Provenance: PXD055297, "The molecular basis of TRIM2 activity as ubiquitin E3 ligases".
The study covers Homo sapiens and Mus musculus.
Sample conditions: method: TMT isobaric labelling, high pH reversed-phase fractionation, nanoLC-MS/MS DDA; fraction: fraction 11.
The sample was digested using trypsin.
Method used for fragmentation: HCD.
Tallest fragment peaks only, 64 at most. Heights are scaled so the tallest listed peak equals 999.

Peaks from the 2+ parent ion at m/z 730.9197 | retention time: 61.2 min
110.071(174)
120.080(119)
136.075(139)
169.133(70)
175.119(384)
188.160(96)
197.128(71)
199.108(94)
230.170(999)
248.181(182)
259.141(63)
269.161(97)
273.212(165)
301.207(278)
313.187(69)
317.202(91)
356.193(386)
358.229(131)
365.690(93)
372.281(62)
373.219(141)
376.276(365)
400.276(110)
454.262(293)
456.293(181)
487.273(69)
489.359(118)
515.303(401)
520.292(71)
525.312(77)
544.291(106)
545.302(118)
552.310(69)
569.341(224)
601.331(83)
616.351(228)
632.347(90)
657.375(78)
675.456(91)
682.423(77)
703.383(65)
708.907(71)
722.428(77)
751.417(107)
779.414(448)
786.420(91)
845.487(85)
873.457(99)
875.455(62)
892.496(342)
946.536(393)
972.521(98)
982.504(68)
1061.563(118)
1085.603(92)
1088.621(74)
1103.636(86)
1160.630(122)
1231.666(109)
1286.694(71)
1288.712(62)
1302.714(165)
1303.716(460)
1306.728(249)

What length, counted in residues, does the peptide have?
It contains 11 residues.

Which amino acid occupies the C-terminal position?
R (arginine).

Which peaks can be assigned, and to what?
ion	m/z
y1	175.119
y3	373.219
y5	569.341
y6	682.423
y7	845.487
y8	946.536
y9	1061.563
y10	1160.630
b1	301.207
b2	400.276
b3	515.303
b4	616.351
b5	779.414
b6	892.496
b8	1088.621
y2-NH3	259.141
y3-NH3	356.193
y5-NH3	552.310
a1	273.212
a2	372.281
a5	751.417
PV-CO internal	169.133
PV internal	197.128
PT internal	199.108
Imm-Y	136.075
tag ion	230.170

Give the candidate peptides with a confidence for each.
[+229.1629]-AVDTYIPVPTR
Conf.: very strong